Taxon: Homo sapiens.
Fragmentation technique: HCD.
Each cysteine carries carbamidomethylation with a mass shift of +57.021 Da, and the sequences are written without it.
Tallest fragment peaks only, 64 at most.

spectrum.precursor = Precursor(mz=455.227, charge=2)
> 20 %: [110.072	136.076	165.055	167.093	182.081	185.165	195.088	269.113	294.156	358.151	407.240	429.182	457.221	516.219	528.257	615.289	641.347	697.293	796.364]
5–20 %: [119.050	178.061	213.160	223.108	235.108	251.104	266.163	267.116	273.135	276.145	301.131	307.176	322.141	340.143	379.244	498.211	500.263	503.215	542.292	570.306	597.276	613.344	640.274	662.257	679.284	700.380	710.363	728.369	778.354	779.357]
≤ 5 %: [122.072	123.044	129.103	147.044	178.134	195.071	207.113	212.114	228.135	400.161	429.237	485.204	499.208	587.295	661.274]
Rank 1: IVGHYASY
Chance of being right: 99%
Also possible: nothing close
Modifications: none
Molecular formula: C43H60N10O12
Theoretical neutral mass: 908.4392 Da
Source protein: DENN domain-containing protein 2D (DENND2D, Q9H6A0)
Taxon: Homo sapiens
Neutral mass: 908.439 Da
Order taken from the database: none
Fragment assignments: 110.07 H immonium; 136.08 Y immonium; 167.09 int GH-CO; 182.08 y1; 185.17 a2; 195.09 int GH; 207.11 int YA-CO; 213.16 b2; 235.11 int YA; 251.10 y2-H2O; 269.11 y2; 273.14 int HY-CO; 294.16 int VGH; 301.13 int HY; 322.14 y3-H2O; 340.14 y6-H2O++; 358.15 int GHY; 379.24 a4; 407.24 b4; 457.22 int VGHY; 485.20 y4-H2O; 503.22 y4; 570.31 b5; 613.34 a6; 640.27 y5; 641.35 b6; 679.28 y6-H2O; 697.29 y6; 700.38 a7; 710.36 b7-H2O; 728.37 b7; 778.35 y7-H2O; 779.36 y7-H2O isotope; 796.36 y7